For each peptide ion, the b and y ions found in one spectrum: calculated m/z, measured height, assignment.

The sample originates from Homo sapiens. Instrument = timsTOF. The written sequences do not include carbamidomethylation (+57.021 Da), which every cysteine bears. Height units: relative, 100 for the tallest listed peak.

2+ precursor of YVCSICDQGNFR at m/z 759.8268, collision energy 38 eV
621.310 100 y5
736.337 62 y6
896.368 70 y7
1096.484 17 y9
1197.466 36 b10
1256.515 15 y10

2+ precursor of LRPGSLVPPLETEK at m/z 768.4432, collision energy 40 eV
270.192 68 b2
377.203 86 y3
506.246 54 y4
511.299 47 b5
624.383 83 b6
723.451 100 b7
813.435 97 y7
1030.641 89 b10
1159.683 32 b11
1260.731 54 b12
1389.774 11 b13

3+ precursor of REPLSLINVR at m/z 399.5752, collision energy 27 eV
286.151 100 b2
383.204 71 b3
388.230 29 y3
496.288 8 b4
501.314 89 y4
583.320 17 b5
614.398 49 y5
696.404 41 b6
701.430 58 y6

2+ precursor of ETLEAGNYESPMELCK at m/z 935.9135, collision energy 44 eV
307.143 65 y2
344.182 58 b3
420.228 82 y3
473.224 92 b4
544.261 40 b5
549.270 84 y4
601.283 55 b6
715.326 64 b7
777.363 90 y6
864.395 100 y7
878.389 64 b8
993.438 45 y8
1007.432 74 b9
1156.501 18 y9
1327.566 52 y11
1398.603 36 y12